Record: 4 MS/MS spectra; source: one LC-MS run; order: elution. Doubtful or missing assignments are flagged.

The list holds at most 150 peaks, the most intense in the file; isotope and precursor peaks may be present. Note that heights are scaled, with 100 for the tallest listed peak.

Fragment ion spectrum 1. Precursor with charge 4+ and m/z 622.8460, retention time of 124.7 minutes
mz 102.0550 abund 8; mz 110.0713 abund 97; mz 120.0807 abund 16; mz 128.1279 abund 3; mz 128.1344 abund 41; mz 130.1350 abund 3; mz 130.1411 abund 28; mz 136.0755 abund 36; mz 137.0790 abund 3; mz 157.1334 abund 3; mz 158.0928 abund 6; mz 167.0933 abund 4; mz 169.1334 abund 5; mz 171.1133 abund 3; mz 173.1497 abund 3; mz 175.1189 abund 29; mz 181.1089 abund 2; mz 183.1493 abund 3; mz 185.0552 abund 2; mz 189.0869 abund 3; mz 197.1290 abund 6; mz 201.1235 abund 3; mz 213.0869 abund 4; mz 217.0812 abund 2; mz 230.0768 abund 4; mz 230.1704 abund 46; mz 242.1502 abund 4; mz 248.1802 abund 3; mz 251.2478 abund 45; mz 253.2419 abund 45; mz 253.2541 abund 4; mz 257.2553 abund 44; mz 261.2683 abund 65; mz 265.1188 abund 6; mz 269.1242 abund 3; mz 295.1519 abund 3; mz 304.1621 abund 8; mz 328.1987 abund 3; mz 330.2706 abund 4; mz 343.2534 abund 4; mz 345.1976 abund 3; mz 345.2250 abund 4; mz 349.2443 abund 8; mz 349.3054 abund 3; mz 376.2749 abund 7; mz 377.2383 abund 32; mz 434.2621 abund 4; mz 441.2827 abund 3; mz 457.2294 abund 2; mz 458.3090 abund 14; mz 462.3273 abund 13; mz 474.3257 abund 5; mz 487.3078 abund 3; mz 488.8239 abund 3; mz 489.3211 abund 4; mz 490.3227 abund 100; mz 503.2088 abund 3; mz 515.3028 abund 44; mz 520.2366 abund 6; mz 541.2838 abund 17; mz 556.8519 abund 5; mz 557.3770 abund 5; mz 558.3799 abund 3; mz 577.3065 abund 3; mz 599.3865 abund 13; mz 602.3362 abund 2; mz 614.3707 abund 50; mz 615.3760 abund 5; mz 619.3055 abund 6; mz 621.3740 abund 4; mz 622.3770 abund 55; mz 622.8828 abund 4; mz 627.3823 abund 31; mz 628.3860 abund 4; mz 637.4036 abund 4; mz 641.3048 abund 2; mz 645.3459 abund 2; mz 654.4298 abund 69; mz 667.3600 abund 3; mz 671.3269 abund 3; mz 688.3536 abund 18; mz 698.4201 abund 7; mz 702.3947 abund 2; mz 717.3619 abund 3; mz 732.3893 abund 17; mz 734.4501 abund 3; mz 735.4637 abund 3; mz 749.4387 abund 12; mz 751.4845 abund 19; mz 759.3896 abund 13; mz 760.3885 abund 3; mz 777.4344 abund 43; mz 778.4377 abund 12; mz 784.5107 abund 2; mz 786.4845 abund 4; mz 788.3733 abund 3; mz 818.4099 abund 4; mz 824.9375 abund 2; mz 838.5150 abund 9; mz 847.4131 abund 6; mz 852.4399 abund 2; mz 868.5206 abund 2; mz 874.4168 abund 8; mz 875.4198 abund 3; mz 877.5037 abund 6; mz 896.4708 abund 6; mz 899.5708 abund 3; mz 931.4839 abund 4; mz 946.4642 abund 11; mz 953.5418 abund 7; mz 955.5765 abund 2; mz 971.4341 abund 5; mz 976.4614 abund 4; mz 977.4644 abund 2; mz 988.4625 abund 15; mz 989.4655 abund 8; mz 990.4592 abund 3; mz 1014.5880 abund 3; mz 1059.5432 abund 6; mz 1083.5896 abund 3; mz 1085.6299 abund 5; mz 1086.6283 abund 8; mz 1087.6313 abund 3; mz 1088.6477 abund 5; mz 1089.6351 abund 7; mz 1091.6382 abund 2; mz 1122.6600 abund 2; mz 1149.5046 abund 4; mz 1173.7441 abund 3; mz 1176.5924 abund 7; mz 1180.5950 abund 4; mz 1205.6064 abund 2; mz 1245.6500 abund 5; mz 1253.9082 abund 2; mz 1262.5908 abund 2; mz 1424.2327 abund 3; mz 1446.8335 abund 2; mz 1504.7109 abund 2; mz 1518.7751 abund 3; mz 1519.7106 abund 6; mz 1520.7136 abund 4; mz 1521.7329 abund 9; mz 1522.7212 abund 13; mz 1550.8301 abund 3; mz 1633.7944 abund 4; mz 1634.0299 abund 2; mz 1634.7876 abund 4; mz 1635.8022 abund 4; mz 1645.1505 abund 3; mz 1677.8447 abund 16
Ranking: {"[TMT6plex]-IK[TMT6plex]Q[Deamidated]FHEYEDSPPVLGLR isolated at M+1": 0.50, "[TMT6plex]-IK[TMT6plex]QFHEYEDSPPVLGLR isolated at M+2": 0.40}
Protein: dipeptidase E (MGAL_10B039116, A0A8B6CBT9)
Labelled peaks, taking the likeliest candidate: y1 = 175.1189, y3 = 345.2250, y4 = 458.3090, y5 = 557.3770, y6 = 654.4298, y7 = 751.4845, y8 = 838.5150, y9 = 953.5418, y11 = 1245.6500, b1 = 343.2534, y1-17 = 158.0928, y3-17 = 328.1987, y4-17 = 441.2827, y6-17 = 637.4036, y7-17 = 734.4501, E immonium = 102.0550, H immonium = 110.0713, F immonium = 120.0807, Y immonium = 136.0755, intact tag = 230.1704, reporter ion = 128.1279, reporter ion = 128.1344, reporter ion = 130.1350, reporter ion = 130.1411, Y immonium iso1 = 137.0790, y5 iso1 = 558.3799
Probable second peptide in the scan: [TMT6plex]-FLHALGATDK[TMT6plex]EDIVSEER, 4+, precursor 622.84. Ions: y2 = 304.1621, b2 = 490.3227, y4 = 520.2366, y5 = 619.3055, b3 = 627.3823, b4 = 698.4201, y6 = 732.3893, y7 = 847.4131, b6 = 868.5206, y8 = 976.4614, y13 = 1677.8447

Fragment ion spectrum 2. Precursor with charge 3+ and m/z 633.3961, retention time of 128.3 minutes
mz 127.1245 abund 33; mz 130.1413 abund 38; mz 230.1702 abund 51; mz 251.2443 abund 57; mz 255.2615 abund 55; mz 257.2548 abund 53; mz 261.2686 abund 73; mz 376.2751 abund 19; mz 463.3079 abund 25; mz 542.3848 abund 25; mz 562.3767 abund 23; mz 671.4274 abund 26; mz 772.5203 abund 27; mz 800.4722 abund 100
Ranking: {"K[TMT6plex]ALEEIVNPIVSK[TMT6plex]": 0.95}
Formula: C81[13C]8H154N18[15N]2O24; Precursor error: +0.6 ppm; Protein: Endoplasmic reticulum chaperone BIP (MGAL_10B043700, A0A8B6DZ82)
Labelled peaks: y1 = 376.2751, y2 = 463.3079, y3 = 562.3767, y5 = 772.5203, b3 = 542.3848, b4 = 671.4274, b5 = 800.4722, intact tag = 230.1702, reporter ion = 127.1245, reporter ion = 130.1413

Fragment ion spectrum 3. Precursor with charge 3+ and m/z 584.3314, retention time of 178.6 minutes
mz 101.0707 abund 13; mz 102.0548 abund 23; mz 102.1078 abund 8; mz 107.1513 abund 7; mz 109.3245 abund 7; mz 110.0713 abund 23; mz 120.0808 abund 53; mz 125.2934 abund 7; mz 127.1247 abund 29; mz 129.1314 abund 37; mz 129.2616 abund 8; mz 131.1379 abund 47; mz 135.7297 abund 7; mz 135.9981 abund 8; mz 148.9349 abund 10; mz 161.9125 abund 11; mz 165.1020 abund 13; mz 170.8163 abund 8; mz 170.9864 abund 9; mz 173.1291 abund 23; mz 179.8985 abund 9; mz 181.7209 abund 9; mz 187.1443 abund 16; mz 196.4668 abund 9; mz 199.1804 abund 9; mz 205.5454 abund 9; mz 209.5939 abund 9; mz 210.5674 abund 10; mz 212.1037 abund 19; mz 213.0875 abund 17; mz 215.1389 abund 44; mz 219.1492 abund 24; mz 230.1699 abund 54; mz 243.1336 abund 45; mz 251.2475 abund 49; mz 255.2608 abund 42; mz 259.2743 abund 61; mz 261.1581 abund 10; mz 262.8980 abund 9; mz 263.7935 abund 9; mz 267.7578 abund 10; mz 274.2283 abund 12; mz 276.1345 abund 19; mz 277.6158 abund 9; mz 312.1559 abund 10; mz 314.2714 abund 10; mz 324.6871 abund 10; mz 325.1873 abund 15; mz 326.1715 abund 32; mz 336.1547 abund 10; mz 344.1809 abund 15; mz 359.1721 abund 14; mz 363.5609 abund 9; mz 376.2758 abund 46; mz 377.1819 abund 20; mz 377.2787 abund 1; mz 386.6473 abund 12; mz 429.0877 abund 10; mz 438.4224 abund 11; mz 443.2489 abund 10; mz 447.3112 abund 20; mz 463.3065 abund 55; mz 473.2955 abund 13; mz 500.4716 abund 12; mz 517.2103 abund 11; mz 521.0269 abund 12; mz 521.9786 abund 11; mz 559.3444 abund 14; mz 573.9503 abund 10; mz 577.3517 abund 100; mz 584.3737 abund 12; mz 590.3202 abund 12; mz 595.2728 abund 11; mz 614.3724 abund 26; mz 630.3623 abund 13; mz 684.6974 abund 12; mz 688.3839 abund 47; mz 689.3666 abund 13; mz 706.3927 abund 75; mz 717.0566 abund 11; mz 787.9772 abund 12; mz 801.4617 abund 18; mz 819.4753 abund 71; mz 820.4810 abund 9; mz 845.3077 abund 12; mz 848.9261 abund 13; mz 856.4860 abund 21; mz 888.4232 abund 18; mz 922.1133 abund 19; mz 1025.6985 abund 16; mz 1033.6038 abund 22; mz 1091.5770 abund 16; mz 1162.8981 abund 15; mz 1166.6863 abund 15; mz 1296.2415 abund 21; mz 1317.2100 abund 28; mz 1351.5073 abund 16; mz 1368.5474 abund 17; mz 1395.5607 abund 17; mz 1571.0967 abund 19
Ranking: {"IETVFQTLLENSK[TMT6plex]": 0.99}
Formula: C76[13C]4H132N17[15N]O25; Precursor error: +0.5 ppm
Labelled peaks: y1 = 376.2758, y2 = 463.3065, y3 = 577.3517, y4 = 706.3927, y5 = 819.4753, y7 = 1033.6038, b2 = 243.1336, b3 = 344.1809, b4 = 443.2489, b5 = 590.3202, y3-18 = 559.3444, y4-18 = 688.3839, y4-17 = 689.3666, y5-18 = 801.4617, b3-18 = 326.1715, a2 = 215.1389, int FQT-18 = 359.1721, int FQT = 377.1819, Q immonium = 101.0707, E immonium = 102.0548, F immonium = 120.0808, intact tag = 230.1699, reporter ion = 127.1247, reporter ion = 129.1314, reporter ion = 131.1379, y1 iso1 = 377.2787, y5 iso1 = 820.4810

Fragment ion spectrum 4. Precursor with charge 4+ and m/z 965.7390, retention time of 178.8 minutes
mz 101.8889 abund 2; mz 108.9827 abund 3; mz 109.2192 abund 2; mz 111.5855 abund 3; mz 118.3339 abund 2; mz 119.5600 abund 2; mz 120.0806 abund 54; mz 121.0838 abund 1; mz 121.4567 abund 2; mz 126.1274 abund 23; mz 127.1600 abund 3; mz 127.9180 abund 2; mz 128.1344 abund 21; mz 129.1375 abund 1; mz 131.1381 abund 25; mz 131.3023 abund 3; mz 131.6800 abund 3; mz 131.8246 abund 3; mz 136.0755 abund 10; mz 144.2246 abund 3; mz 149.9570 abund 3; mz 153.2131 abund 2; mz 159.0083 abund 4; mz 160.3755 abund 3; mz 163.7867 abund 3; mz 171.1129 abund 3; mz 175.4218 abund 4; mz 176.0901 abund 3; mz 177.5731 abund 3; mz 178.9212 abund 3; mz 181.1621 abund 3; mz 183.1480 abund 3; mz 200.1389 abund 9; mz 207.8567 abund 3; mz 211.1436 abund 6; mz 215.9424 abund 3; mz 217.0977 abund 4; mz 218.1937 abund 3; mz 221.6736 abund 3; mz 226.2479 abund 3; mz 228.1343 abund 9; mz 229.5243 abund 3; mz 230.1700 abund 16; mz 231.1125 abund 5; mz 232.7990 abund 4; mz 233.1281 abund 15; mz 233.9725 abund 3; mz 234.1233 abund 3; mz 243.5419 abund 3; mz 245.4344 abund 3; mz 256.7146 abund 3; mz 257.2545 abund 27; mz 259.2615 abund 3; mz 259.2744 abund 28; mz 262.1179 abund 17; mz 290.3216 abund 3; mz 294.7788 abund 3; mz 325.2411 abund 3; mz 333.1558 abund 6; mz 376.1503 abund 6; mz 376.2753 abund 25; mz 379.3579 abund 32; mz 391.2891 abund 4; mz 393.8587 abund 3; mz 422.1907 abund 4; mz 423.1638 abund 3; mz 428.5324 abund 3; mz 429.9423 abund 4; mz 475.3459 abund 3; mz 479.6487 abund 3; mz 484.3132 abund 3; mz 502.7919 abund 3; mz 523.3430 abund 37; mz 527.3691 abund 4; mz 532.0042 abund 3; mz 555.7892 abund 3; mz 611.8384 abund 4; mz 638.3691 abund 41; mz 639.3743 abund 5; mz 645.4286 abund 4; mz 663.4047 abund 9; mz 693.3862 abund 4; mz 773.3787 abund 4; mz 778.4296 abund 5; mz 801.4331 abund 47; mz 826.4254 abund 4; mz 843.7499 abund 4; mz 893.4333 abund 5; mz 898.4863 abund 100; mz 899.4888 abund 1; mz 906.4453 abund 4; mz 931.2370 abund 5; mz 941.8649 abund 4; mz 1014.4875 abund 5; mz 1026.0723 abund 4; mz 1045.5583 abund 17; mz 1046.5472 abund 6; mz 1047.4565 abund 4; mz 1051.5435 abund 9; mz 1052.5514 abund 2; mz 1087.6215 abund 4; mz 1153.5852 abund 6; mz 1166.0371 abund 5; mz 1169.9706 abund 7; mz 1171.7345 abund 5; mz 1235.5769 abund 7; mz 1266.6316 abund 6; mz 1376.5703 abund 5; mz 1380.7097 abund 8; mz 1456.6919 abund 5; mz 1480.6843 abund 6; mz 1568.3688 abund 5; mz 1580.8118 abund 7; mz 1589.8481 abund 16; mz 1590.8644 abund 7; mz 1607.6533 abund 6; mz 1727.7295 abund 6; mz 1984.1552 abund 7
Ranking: {"FNAADEDK[TMT6plex]DGALNEK[TMT6plex]EYVAFEFPYDFK[TMT6plex]": 0.90}
Formula: C170[13C]12H262N35[15N]3O54; Precursor error: +0.8 ppm; Protein: Reticulocalbin-3 (MGAL_10B027368, A0A8B6F3F2)
Labelled peaks: y1 = 376.2753, y2 = 523.3430, y3 = 638.3691, y4 = 801.4331, y5 = 898.4863, y6 = 1045.5583, b2 = 262.1179, b3 = 333.1558, b9 = 1235.5769, a2 = 234.1233, int VA = 171.1129, int LN-28 = 200.1389, int LN = 228.1343, int PYD = 376.1503, F immonium = 120.0806, Y immonium = 136.0755, intact tag = 230.1700, reporter ion = 126.1274, reporter ion = 128.1344, reporter ion = 129.1375, reporter ion = 131.1381, F immonium iso1 = 121.0838, y3 iso1 = 639.3743, y5 iso1 = 899.4888

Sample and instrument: Species: Mytilus galloprovincialis. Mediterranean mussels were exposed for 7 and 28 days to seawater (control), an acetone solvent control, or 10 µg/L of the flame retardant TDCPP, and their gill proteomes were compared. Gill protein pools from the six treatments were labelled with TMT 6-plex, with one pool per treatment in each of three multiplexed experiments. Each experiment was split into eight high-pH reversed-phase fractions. The peptides result from digestion with trypsin. The peptides were measured on LTQ Orbitrap Elite.